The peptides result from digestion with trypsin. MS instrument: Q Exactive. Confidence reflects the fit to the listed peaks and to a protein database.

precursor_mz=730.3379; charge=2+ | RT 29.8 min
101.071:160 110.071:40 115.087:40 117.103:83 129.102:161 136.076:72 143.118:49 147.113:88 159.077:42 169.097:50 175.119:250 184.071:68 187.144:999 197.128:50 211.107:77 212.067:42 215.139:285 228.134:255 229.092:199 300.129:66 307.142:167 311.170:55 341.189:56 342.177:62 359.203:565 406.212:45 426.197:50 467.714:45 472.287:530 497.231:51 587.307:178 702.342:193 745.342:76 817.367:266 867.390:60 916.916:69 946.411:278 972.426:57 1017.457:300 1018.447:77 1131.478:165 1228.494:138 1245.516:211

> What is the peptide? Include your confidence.
TLNNAEDDDLPSR [near certain]

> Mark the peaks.
y1 = 175.119, y3 = 359.203, y4 = 472.287, y5 = 587.307, y6 = 702.342, y7 = 817.367, y8 = 946.411, y9 = 1017.457, y10 = 1131.478, y11 = 1245.516, b2 = 215.139, y3-H2O = 341.189, y3-NH3 = 342.177, y11-NH3 = 1228.494, b2-H2O = 197.128, b3-H2O = 311.170, b4-NH3 = 426.197, b5-NH3 = 497.231, a2 = 187.144, internal-LN = 228.134, internal-NN = 229.092, internal-NNA = 300.129

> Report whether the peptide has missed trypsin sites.
No missed sites.